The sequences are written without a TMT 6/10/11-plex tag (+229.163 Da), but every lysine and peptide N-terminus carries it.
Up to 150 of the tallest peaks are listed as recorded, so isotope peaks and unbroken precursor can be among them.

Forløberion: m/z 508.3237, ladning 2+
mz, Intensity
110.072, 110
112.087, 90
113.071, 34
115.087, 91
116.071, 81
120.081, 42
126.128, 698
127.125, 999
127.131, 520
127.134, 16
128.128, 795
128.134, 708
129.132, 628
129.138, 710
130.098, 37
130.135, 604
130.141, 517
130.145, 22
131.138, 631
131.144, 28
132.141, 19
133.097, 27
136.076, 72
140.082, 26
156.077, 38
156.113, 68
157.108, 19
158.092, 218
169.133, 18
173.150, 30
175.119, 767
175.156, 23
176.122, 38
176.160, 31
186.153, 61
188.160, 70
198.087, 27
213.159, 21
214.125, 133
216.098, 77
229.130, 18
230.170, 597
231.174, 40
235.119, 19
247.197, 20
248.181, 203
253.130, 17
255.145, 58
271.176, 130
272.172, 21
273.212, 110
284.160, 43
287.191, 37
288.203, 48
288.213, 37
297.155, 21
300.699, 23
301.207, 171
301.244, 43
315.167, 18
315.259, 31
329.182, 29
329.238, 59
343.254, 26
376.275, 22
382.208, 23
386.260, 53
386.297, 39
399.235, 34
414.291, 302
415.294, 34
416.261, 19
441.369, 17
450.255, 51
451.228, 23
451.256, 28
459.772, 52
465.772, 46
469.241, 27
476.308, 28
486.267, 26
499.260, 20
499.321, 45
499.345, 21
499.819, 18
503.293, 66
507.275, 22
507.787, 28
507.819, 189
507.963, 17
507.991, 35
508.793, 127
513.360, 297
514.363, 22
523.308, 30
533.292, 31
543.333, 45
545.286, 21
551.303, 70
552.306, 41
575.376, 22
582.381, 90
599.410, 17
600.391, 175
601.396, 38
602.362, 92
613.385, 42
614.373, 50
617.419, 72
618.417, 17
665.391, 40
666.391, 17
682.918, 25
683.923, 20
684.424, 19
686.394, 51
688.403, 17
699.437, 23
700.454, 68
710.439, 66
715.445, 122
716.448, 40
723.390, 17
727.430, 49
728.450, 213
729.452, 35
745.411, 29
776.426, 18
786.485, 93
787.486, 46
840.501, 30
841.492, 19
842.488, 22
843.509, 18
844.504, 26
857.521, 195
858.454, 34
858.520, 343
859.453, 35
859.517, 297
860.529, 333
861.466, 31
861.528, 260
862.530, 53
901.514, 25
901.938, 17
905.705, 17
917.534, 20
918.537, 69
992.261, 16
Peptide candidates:
* ALVSQLR (99%)
Chemical formula: C42[13C]4H83N12[15N]O12
Explained intensity: 67%
Measured neutral mass: 1014.633 Da
Residues the ladder does not order: none
Matched peaks: 112.087 (imm(R-NH3)), 126.128 (reporter), 127.125 (reporter), 127.131 (reporter), 127.134 (reporter), 128.128 (reporter), 128.134 (reporter), 129.132 (reporter), 129.138 (reporter), 130.135 (reporter), 130.141 (reporter), 130.145 (reporter), 131.138 (reporter), 131.144 (reporter), 132.141 (reporter iso1), 157.108 (y1-H2O+), 158.092 (y1-NH3+), 175.119 (y1+), 176.122 (y1+ iso1), 230.170 (cleaved tag), 231.174 (cleaved tag iso1), 271.176 (y2-NH3+), 273.212 (a1+), 288.203 (y2+), 297.155 (int. VSQ-H2O), 301.207 (b1+), 315.167 (int. VSQ), 329.182 (int. SQL), 386.297 (a2+), 399.235 (y3-NH3+), 414.291 (b2+), 415.294 (b2+ iso1), 416.261 (y3+), 486.267 (y4-NH3+), 499.321 (precursor-H2O++), 499.819 (precursor-H2O++ iso1), 503.293 (y4+), 513.360 (b3+), 514.363 (b3+ iso1), 582.381 (b4-H2O+), 600.391 (b4+), 601.396 (b4+ iso1), 602.362 (y5+), 700.454 (a5+), 710.439 (b5-H2O+), 715.445 (y6+), 716.448 (y6+ iso1), 728.450 (b5+), 729.452 (b5+ iso1)

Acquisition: The sample was prepared from Equus caballus. Sample conditions: strain: Warmblood; material: gluteus medius muscle; mixed groups: myofibrillar myopathy and control horses in one TMT10 set; extract: RIPA buffer protein extract, tryptic peptides. The digesting enzyme was trypsin. Mass spectrometer: Q Exactive HF.